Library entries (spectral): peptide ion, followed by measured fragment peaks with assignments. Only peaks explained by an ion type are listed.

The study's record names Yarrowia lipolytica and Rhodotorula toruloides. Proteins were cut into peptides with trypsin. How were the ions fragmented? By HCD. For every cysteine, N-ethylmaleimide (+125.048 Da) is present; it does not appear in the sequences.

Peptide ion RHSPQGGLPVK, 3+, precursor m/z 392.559
<peaks>
1) 110.070/51 (Imm-H)
2) 129.101/49 (y1-H2O)
3) 130.085/92 (y1-NH3)
4) 147.112/87 (y1)
5) 294.166/67 (b2)
6) 343.233/100 (y3)
7) 360.679/58 (b7 2+)
8) 381.197/100 (b3)
9) 398.241/35 (y8 2+)
10) 417.221/48 (b8 2+)
11) 570.357/92 (y6)
12) 833.432/39 (b8)
</peaks>
Estimated confidence: firm, 99%

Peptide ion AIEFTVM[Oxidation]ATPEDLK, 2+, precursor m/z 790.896
<peaks>
1) 120.080/6 (Imm-F)
2) 129.101/11 (y1-H2O)
3) 147.112/22 (y1)
4) 157.133/78 (a2)
5) 185.128/35 (b2)
6) 249.124/9 (internal-FT)
7) 260.197/21 (y2)
8) 314.172/29 (b3)
9) 544.276/11 (b5-H2O)
10) 601.319/100 (y5)
11) 625.310/12 (y11-H2O 2+)
12) 702.364/48 (y6)
13) 758.892/13 (p-CH4SO 2+)
14) 773.402/45 (y7)
15) 781.891/21 (p-H2O 2+)
16) 856.445/23 (y8-CH4SO)
17) 920.439/85 (y8)
18) 1019.503/46 (y9)
19) 1120.552/68 (y10)
20) 1203.623/13 (y11-CH4SO)
21) 1267.621/40 (y11)
</peaks>
Estimated confidence: firm, 99%

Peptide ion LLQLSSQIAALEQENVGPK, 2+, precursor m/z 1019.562
<peaks>
1) 199.180/7 (a2)
2) 214.154/4 (internal-LQ-CO)
3) 227.174/11 (b2)
4) 242.149/13 (internal-LQ)
5) 244.165/8 (y2)
6) 301.186/25 (y3)
7) 311.172/3 (internal-QLS-H2O)
8) 329.182/5 (internal-QLS)
9) 355.233/44 (b3)
10) 383.229/4 (y4-NH3)
11) 400.254/6 (y4)
12) 416.213/5 (internal-QLSS)
13) 440.322/3 (a4)
14) 442.265/5 (internal-LQLS)
15) 468.317/13 (b4)
16) 514.299/10 (y5)
17) 537.337/4 (b5-H2O)
18) 555.350/8 (b5)
19) 624.372/6 (b6-H2O)
20) 642.380/6 (b6)
21) 643.342/11 (y6)
22) 752.430/8 (b7-H2O)
23) 753.408/5 (b7-NH3)
24) 754.374/3 (y7-NH3)
25) 770.440/14 (b7)
26) 771.401/19 (y7)
27) 865.509/5 (b8-H2O)
28) 882.427/3 (y8-H2O)
29) 883.523/16 (b8)
30) 897.477/7 (y17-H2O 2+)
31) 900.442/38 (y8)
32) 906.480/3 (y17 2+)
33) 936.553/4 (b9-H2O)
34) 954.560/7 (b9)
35) 1013.525/41 (y9)
36) 1025.593/11 (b10)
37) 1084.561/59 (y10)
38) 1155.598/100 (y11)
39) 1268.683/44 (y12)
40) 1379.720/4 (y13-NH3)
41) 1396.740/20 (y13)
42) 1483.772/29 (y14)
43) 1552.800/3 (y15-H2O)
44) 1553.783/4 (y15-NH3)
45) 1570.803/39 (y15)
46) 1683.885/14 (y16)
</peaks>
Estimated confidence: firm, 99%

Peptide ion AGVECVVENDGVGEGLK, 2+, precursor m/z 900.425
<peaks>
1) 129.102/4 (y1-H2O)
2) 147.112/5 (y1)
3) 228.133/13 (b3)
4) 229.117/7 (internal-VE)
5) 286.139/4 (internal-GVE)
6) 300.137/5 (internal-CV-CO)
7) 317.217/10 (y3)
8) 328.131/4 (internal-CV)
9) 329.180/5 (a4)
10) 339.165/4 (b4-H2O)
11) 340.096/3 (internal-EC-H2O)
12) 357.175/13 (b4)
13) 358.106/8 (internal-EC)
14) 439.164/8 (internal-VEC-H2O)
15) 446.260/4 (y4)
16) 457.173/11 (internal-VEC)
17) 503.281/26 (y5)
18) 556.245/3 (internal-VECV)
19) 557.240/7 (a5)
20) 567.216/4 (b5-H2O)
21) 585.232/14 (b5)
22) 602.352/5 (y6)
23) 656.303/10 (a6)
24) 659.370/21 (y7)
25) 666.290/4 (b6-H2O)
26) 684.301/16 (b6)
27) 755.370/3 (a7)
28) 774.398/13 (y8)
29) 783.366/6 (b7)
30) 888.439/34 (y9)
31) 891.419/7 (p-H2O 2+)
32) 891.909/3 (p-NH3 2+)
33) 912.414/3 (b8)
34) 999.470/10 (y10-H2O)
35) 1000.452/4 (y10-NH3)
36) 1017.481/73 (y10)
37) 1116.549/100 (y11)
38) 1197.613/3 (y12-H2O)
39) 1215.618/33 (y12)
40) 1443.671/40 (y13)
41) 1554.696/3 (y14-H2O)
42) 1572.717/13 (y14)
</peaks>
Estimated confidence: firm, 99%

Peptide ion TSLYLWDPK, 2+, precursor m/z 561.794
<peaks>
1) 129.101/20 (y1-H2O)
2) 130.085/18 (y1-NH3)
3) 136.075/65 (Imm-Y)
4) 147.112/41 (y1)
5) 161.091/30 (a2)
6) 171.076/10 (b2-H2O)
7) 189.086/30 (b2)
8) 226.153/11 (y2-H2O)
9) 244.164/100 (y2)
10) 284.160/37 (b3-H2O)
11) 545.270/31 (y4)
12) 658.357/48 (y5)
13) 821.418/92 (y6)
14) 934.502/58 (y7)
15) 1021.528/14 (y8)
</peaks>
Estimated confidence: firm, 99%

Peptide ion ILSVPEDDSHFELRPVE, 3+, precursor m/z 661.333
<peaks>
1) 199.179/17 (a2)
2) 227.174/10 (b2)
3) 296.195/8 (b3-H2O)
4) 314.206/4 (b3)
5) 342.128/1 (internal-PED)
6) 344.180/3 (y3)
7) 395.263/4 (b4-H2O)
8) 457.155/2 (internal-PEDD)
9) 500.282/1 (y4)
10) 557.283/2 (y9 2+)
11) 613.364/3 (y5)
12) 614.801/1 (y10 2+)
13) 672.312/3 (y11 2+)
14) 681.245/2 (internal-PEDDSH)
15) 736.833/2 (y12 2+)
16) 742.407/3 (y6)
17) 776.357/4 (y13-H2O 2+)
18) 785.360/100 (y13 2+)
19) 834.894/5 (y14 2+)
20) 869.402/2 (y15-H2O 2+)
21) 878.410/33 (y15 2+)
22) 889.474/4 (y7)
23) 934.952/6 (y16 2+)
24) 1026.531/2 (y8)
25) 1113.564/3 (y9)
26) 1228.584/1 (y10)
27) 1343.621/2 (y11)
28) 1569.713/3 (y13)
</peaks>
Estimated confidence: firm, 99%